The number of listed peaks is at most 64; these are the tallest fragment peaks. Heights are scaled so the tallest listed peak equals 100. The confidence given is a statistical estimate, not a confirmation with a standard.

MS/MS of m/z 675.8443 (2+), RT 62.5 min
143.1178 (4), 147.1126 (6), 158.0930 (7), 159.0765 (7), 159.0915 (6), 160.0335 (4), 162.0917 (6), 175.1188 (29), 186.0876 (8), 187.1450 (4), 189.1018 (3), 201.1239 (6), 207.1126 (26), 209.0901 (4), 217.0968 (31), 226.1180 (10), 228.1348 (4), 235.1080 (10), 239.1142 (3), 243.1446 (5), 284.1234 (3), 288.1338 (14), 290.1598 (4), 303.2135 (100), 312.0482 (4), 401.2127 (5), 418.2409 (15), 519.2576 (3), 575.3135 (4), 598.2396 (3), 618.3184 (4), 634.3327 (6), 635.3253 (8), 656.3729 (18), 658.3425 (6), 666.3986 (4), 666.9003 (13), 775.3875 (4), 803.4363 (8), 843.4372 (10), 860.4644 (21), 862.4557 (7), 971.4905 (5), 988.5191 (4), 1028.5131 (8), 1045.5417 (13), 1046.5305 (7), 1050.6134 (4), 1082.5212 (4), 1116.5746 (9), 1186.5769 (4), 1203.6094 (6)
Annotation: {"147.1126": "y1 +K", "656.3729": "y6", "803.4363": "y7 +F", "860.4644": "y8 +G", "988.5191": "y9 +Q", "1045.5417": "y10 +G", "1116.5746": "y11 +A", "1203.6094": "y12 +S", "235.1080": "b2 +FS", "243.1446": "y2-H2O", "843.4372": "y8-NH3", "971.4905": "y9-NH3", "1028.5131": "y10-NH3", "217.0968": "b2-H2O", "288.1338": "b3-H2O", "207.1126": "a2"}
Best candidate: FSAGQGFKD(-h2o)AVNK, probability 30%; else anything else, probability 70%
Precursor neutral mass: 1349.674 Da

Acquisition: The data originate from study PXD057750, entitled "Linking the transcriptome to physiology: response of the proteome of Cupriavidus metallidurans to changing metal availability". Origin (species): Cupriavidus metallidurans CH34. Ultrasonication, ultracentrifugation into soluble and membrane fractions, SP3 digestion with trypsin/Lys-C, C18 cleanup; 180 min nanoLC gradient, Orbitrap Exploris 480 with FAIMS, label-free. Experimental condition: medium: Tris-buffered mineral salt medium with sodium gluconate. Enzymatic digestion was performed using trypsin. Mass spectrometer Orbitrap Exploris 480, fragmentation HCD.